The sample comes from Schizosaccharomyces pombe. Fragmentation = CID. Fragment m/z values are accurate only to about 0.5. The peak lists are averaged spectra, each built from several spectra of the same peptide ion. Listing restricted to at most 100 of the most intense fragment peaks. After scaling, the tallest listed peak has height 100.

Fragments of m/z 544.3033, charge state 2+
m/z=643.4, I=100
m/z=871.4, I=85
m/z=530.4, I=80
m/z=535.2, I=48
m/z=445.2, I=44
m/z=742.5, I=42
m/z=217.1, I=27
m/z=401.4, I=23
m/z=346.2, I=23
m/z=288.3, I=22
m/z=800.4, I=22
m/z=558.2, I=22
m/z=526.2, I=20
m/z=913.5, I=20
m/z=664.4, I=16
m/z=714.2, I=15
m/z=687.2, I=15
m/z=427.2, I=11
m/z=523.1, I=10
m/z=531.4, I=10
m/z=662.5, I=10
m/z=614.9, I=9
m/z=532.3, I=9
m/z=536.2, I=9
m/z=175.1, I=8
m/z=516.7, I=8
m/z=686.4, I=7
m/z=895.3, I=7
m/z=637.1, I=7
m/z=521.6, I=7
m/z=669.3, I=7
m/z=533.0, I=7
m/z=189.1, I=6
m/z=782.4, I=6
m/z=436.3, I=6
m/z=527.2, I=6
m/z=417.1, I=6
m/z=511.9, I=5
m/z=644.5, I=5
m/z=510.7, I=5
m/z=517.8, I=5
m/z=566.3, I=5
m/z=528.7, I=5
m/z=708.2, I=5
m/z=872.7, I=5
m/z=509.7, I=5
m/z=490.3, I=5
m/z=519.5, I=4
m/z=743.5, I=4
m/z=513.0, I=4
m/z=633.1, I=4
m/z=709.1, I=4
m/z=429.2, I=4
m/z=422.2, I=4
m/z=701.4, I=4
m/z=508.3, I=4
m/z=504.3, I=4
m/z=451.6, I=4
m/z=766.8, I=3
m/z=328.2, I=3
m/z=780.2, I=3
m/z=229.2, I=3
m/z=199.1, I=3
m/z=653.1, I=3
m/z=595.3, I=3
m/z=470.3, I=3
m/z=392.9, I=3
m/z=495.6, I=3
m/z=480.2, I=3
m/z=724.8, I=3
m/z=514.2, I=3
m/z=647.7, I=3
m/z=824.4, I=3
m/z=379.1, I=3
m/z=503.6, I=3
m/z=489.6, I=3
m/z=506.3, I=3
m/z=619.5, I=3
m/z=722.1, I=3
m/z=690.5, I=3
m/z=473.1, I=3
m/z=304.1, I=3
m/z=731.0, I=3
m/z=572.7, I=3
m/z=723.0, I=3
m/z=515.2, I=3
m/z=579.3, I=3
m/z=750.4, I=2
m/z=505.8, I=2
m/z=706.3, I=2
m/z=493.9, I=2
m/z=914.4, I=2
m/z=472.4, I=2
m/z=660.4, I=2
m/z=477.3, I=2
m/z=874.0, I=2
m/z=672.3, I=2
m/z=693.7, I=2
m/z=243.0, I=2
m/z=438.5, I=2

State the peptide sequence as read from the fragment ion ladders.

Since the precursor at m/z 544.3033 has charge 2+, its neutral mass is 1086.592 Da.

From the C-terminus, the y series, with water plus one proton (19.018) as its origin:
y1 175.1: +156.1 = R
y2 288.3: +113.2 = L/I
y3 401.4: +113.1 = L/I
y4 530.4: +129.0 = E
y5 643.4: +113.0 = L/I
y6 742.5: +99.1 = V
y7 871.4: +128.9 = E
Spacing between the final y ion and MH+: 216.2 = a gap consistent with C + L/I, or D + T, or E + S

The b ions, taken from the N-terminus, build up from a proton (1.007):
b2 217.1: +216.1 = a gap consistent with C + L/I, or D + T, or E + S
b3 346.2: +129.1 = E
b4 445.2: +99.0 = V
b5 558.2: +113.0 = L/I
b6 687.2: +129.0 = E
b7 800.4: +113.2 = L/I
b8 913.5: +113.1 = L/I
Whole peptide (MH+, less water) minus the last b ion: 156.1 = R

Combined: <gap 216.1>EVLELLR. These steps give only the mass of each gap. I and L are not distinguished.

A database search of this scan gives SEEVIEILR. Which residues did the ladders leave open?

SE accounts for the 216.1 gap (calc. 216.075).
Whole peptide: calculated 1086.592 Da, measured 1086.592.

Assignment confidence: 0.99
Matched peaks: 175.1 y1, 189.1 a2, 199.1 b2-H2O, 217.1 b2, 288.3 y2, 328.2 b3-H2O, 346.2 b3, 401.4 y3, 427.2 b4-H2O, 445.2 b4, 530.4 y4, 531.4 y4 iso1, 535.2 prec-H2O^2, 558.2 b5, 643.4 y5, 644.5 y5 iso1, 669.3 b6-H2O, 687.2 b6, 742.5 y6, 743.5 y6 iso1, 782.4 b7-H2O, 800.4 b7, 871.4 y7, 913.5 b8, 914.4 b8 iso1